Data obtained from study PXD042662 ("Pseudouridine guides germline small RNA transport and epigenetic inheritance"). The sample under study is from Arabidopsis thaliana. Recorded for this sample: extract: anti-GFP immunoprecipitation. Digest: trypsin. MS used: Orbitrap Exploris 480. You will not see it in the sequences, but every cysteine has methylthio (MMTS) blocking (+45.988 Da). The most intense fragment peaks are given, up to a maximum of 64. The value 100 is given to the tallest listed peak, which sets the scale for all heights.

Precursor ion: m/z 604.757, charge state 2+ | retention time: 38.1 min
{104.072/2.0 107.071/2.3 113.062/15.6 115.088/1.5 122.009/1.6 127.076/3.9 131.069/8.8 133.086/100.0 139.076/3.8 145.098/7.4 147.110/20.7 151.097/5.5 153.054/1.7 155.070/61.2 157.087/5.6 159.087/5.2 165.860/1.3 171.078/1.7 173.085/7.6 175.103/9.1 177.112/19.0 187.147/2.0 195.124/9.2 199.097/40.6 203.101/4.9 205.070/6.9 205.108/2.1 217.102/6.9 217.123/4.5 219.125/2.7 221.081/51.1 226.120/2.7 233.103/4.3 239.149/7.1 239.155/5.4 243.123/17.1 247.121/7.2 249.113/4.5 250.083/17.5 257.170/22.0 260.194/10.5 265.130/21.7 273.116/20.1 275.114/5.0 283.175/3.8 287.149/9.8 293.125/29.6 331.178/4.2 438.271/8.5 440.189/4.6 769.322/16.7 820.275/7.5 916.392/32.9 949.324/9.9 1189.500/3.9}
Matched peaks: 260.19 [y2 +IK]; 769.32 [y7]; 916.39 [y8 +F]; 293.13 [b2 +[Delta:H(2)C(2)]-EH]; 440.19 [b3 +F]; 820.28 [b7]; 949.32 [b8 +E]; 275.11 [b2-H2O]; 265.13 [a2]
Proposed sequence: [Delta:H(2)C(2)]-EHFSSCGEIK (35%)
Measured neutral mass: 1207.499 Da